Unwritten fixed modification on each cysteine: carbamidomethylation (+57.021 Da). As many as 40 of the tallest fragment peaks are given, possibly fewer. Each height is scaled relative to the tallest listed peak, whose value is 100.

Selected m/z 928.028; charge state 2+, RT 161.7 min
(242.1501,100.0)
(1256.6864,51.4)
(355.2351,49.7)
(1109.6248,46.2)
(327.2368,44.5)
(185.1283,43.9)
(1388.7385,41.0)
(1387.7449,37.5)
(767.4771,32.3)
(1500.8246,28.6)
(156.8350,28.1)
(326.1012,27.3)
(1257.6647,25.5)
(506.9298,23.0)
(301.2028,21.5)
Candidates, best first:
#1 IAGLLMFINDIHSLGLK (confidence 90%)
PTMs: none; Formula: C86H143N21O22S; Monoisotopic mass: 1854.0437 Da; Explained intensity: 79%; Bonds covered: 7 of 16; Taxon: Cupriavidus metallidurans
Matched peaks: 185.1283 (b2); 242.1501 (b3); 327.2368 (a4); 355.2351 (b4); 767.4771 (y7); 1109.6248 (y10); 1256.6864 (y11); 1387.7449 (y12); 1388.7385 (y12 13C); 1500.8246 (y13)

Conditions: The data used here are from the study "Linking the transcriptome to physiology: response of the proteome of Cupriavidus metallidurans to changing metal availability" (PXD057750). Material from Cupriavidus metallidurans CH34 was analysed. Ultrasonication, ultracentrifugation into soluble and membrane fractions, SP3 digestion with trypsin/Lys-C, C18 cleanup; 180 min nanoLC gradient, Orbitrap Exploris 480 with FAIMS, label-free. Proteolysis: trypsin. Precursors were fragmented using HCD; instrument: Orbitrap Exploris 480.